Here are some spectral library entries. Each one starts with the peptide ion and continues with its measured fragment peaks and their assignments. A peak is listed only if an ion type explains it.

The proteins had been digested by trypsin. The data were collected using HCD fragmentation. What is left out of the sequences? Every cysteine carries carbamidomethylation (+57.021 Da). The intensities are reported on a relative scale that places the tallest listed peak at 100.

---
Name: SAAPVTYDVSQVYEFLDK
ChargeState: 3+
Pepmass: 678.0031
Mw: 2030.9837
data:
  147.113: 30  # y1
  159.077: 71  # b2
  230.115: 22  # b3
  262.140: 48  # y2
  268.166: 10  # int(APV)
  280.166: 22  # int(PVT-H2O)
  298.177: 35  # int(PVT)
  315.168: 14  # int(VSQ)
  326.170: 9  # y5++
  327.169: 12  # b4
  375.223: 29  # y3
  376.185: 11  # int(FLD)
  380.146: 29  # int(TYD)
  426.237: 13  # b5
  440.183: 17  # int(YEF)
  512.262: 13  # y8-H2O++
  522.292: 52  # y4
  527.283: 7  # b6
  576.265: 68  # int(PVTYD)
  633.319: 13  # y5-H2O
  651.337: 35  # y5
  675.340: 11  # int(PVTYDV)
  805.380: 15  # b8
  814.399: 100  # y6
  913.468: 55  # y7
  1024.498: 11  # y8-NH3
  1041.526: 18  # y8
  1128.560: 33  # y9
  1342.648: 9  # y11
  1606.769: 10  # y13
How sure: very high, 99%

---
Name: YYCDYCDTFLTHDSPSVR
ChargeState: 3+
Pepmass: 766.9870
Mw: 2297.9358
data:
  175.119: 24  # y1
  197.130: 6  # int(LT-H2O)
  199.072: 4  # int(DT-H2O)
  215.139: 12  # int(LT)
  217.083: 5  # int(DT)
  239.113: 5  # int(TH)
  248.070: 7  # int(CD-CO)
  253.093: 5  # int(HD)
  276.065: 34  # int(CD)
  284.159: 9  # int(PSV)
  299.139: 100  # a2
  324.102: 7  # int(YC)
  327.134: 19  # b2
  359.103: 6  # int(CDT-H2O)
  377.112: 6  # int(CDT)
  399.199: 17  # y7++
  439.128: 30  # int(YCD)
  449.719: 9  # y8++
  458.273: 15  # y4
  545.304: 53  # y5
  630.323: 13  # y11++
  660.334: 28  # y6
  687.833: 10  # y12++
  797.387: 45  # y7
  849.391: 27  # y14++
  898.439: 54  # y8
  906.898: 19  # y15++
  986.910: 19  # y16++
  1011.525: 33  # y9
  1158.576: 21  # y10
  1259.644: 15  # y11
  1374.670: 16  # y12
How sure: very high, 99%

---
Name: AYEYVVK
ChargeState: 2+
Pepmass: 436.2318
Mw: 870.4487
data:
  72.082: 64  # imm. V
  84.045: 13  # imm. E-H2O
  84.082: 22  # imm. K-NH3
  102.056: 18  # imm. E
  129.103: 20  # y1-H2O
  130.087: 10  # y1-NH3
  136.076: 100  # imm. Y
  147.113: 21  # y1
  207.113: 65  # a2
  228.170: 3  # y2-H2O
  235.108: 9  # b2
  246.181: 21  # y2
  345.254: 4  # y3
  374.172: 5  # int(EYV-H2O)
  392.182: 11  # int(EYV)
  456.176: 6  # int(YEY)
  508.314: 8  # y4
  555.246: 2  # int(YEYV)
  619.344: 5  # y5-H2O
  637.359: 16  # y5
  800.415: 4  # y6
How sure: very high, 99%

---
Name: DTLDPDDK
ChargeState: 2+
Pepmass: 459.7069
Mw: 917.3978
data:
  70.066: 11  # imm. P
  74.061: 7  # imm. T
  84.082: 8  # imm. K-NH3
  86.097: 100  # imm. L/I
  88.040: 8  # a1
  129.103: 10  # y1-H2O
  130.086: 4  # y1-NH3
  147.113: 15  # y1
  189.087: 56  # a2
  199.072: 10  # b2-H2O
  217.082: 25  # b2
  237.613: 2  # y4++
  244.131: 2  # y2-H2O
  245.113: 1  # y2-NH3
  262.140: 36  # y2
  312.156: 8  # b3-H2O
  328.114: 12  # int(DPD)
  330.168: 2  # b3
  377.168: 8  # y3
  427.181: 1  # b4-H2O
  443.141: 3  # int(DPDD)
  456.210: 6  # y4-H2O
  474.220: 76  # y4
  571.238: 2  # y5-H2O
  589.247: 17  # y5
  702.331: 13  # y6
How sure: very high, 99%

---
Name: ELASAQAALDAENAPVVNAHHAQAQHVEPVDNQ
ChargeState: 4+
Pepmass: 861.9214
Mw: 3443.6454
data:
  243.111: 9  # y2-H2O
  243.134: 39  # b2
  244.093: 25  # y2-NH3
  261.121: 15  # y2
  268.165: 11  # int(APV)
  271.140: 20  # int(AQA)
  287.136: 14  # int(SAQ)
  296.161: 27  # b3-H2O
  300.155: 14  # int(ALD)
  312.157: 13  # int(PVD)
  314.172: 20  # b3
  316.116: 10  # int(DAE)
  358.173: 19  # int(ASAQ)
  359.122: 11  # y3-NH3
  371.191: 16  # int(AALD)
  376.146: 11  # y3
  383.193: 34  # b4-H2O
  401.204: 13  # b4
  410.241: 10  # int(PVVN)
  454.231: 25  # b5-H2O
  472.242: 10  # b5
  555.242: 31  # y5-NH3
  572.269: 97  # y5
  582.292: 15  # b6-H2O
  600.302: 16  # b6
  653.324: 39  # b7-H2O
  671.335: 23  # b7
  701.309: 18  # y6
  724.359: 24  # b8-H2O
  742.380: 26  # b8
  837.440: 13  # b9-H2O
  855.461: 14  # b9
  915.455: 19  # b27+++
  937.444: 18  # y8
  952.464: 15  # b10-H2O
  970.493: 15  # b10
  1037.000: 33  # y19-NH3++
  1045.515: 100  # y19++
  1081.031: 18  # y20++
  1129.551: 17  # y21-NH3++
  1136.547: 10  # y10
  1138.047: 17  # y21++
  1138.558: 30  # y21++ isotope
  1194.065: 10  # y22-NH3++
  1202.584: 17  # y22++
  1295.608: 19  # y24++
  1472.703: 12  # y13
How sure: very high, 99%

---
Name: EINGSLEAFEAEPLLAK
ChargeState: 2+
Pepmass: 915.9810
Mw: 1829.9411
data:
  129.103: 13  # y1-H2O
  130.087: 9  # y1-NH3
  147.113: 23  # y1
  172.072: 15  # int(NG)
  183.150: 16  # int(PL-CO)
  201.088: 9  # int(EA)
  201.123: 9  # y2-NH3
  211.144: 16  # int(PL)
  215.139: 48  # a2
  218.150: 13  # y2
  225.124: 11  # b2-H2O
  227.102: 8  # int(EP)
  243.134: 28  # b2
  324.228: 14  # int(PLL)
  331.234: 18  # y3
  339.166: 30  # b3-H2O
  348.158: 8  # int(EAF)
  357.176: 11  # b3
  396.189: 23  # b4-H2O
  483.223: 10  # b5-H2O
  541.372: 100  # y5
  725.355: 9  # b7-H2O
  741.446: 29  # y7
  870.490: 33  # y8
  1017.569: 41  # y9
  1088.590: 25  # y10
  1200.628: 12  # y11-NH3
  1217.637: 56  # y11
  1330.723: 25  # y12
  1474.798: 15  # y14
How sure: very high, 99%